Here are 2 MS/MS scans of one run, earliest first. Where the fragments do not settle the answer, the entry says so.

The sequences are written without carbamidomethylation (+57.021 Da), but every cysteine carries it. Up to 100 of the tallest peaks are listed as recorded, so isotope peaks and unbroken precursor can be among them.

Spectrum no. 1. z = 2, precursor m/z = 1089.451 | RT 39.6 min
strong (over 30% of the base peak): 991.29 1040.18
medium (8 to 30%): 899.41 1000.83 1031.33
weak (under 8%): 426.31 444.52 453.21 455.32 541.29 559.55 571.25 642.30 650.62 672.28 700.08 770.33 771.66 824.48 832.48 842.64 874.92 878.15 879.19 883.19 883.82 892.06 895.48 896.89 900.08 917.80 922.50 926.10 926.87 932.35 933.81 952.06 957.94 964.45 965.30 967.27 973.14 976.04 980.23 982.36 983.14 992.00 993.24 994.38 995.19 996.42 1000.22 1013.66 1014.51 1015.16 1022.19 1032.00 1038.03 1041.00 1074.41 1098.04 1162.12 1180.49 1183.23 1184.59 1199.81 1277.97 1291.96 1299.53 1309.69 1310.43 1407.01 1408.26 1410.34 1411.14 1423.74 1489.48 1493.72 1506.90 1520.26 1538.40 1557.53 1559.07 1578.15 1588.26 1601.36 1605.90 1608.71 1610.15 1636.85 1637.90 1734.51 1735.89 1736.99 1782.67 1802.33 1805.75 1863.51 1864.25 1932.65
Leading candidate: GSAEGS(+79.97)S(+79.97)DEEGKLVIDEPAK
Assignment confidence: 0.60
Other possibilities: GS(+79.97)AEGSS(+79.97)DEEGKLVIDEPAK (confidence 0.20); GS(+79.97)AEGS(+79.97)SDEEGKLVIDEPAK (confidence 0.15)
Positional isomers that this scan does not fully resolve.
From protein: Hepatoma-derived growth factor (Hdgf, P51859) | Neutral mass: 2176.887 Da
Explained peaks (first sequence):
426.31 → y4-H2O
672.28 → y6
1040.18 → p-H3PO4 2+
1734.51 → b16
1863.51 → b17

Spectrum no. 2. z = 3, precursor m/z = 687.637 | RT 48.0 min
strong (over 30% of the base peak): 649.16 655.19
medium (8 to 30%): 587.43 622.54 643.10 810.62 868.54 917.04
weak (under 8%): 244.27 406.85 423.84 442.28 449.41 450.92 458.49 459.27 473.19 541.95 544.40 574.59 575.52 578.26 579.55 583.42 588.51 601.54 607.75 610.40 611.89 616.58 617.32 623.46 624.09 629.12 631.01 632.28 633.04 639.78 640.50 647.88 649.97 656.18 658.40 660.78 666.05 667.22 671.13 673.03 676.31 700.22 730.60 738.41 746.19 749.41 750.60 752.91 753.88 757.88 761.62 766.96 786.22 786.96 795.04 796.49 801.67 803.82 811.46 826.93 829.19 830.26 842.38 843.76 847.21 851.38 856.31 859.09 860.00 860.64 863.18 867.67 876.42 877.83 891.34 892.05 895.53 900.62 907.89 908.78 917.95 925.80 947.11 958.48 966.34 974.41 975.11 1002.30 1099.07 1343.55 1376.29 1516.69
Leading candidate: LDNVSHT(+79.97)PS(+79.97)SYIETLPK
Assignment confidence: 0.30
Other possibilities: LDNVSHT(+79.97)PSS(+79.97)YIETLPK (confidence 0.20); LDNVS(+79.97)HTPS(+79.97)SYIETLPK (confidence 0.20); LDNVS(+79.97)HTPSS(+79.97)YIETLPK (confidence 0.15)
Positional isomers that this scan does not fully resolve.
From protein: Nucleosome assembly protein 1-like 4 (Nap1l4, Q78ZA7) | Neutral mass: 2059.889 Da
Explained peaks (first sequence):
587.43 → y5
588.51 → y5 isotope
607.75 → y10 2+
632.28 → b11-H3PO4 2+
649.16 → y11-H3PO4 2+ or b6-NH3
655.19 → p-H3PO4 3+
666.05 → b6
667.22 → b6 isotope
700.22 → y6
766.96 → y12 2+
810.62 → y13 2+ or y14-H3PO4 2+
847.21 → b7
908.78 → b16-H3PO4 2+
917.04 → y15 2+
974.41 → y16 2+

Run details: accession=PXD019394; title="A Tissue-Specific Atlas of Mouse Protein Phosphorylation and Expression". The sample analysed here came from Mus musculus. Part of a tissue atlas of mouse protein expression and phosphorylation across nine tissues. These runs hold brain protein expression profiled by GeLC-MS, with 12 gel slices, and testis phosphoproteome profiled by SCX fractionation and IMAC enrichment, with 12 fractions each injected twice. Conditions of this sample: run type: fraction series; material: testis; extract: phosphopeptides, SCX-IMAC enrichment; fraction: 4. Peptides were generated by digestion with trypsin. Fragment spectra were generated by CID and measured on LTQ Orbitrap. Low-resolution MS/MS; allow 0.5 m/z on fragment masses.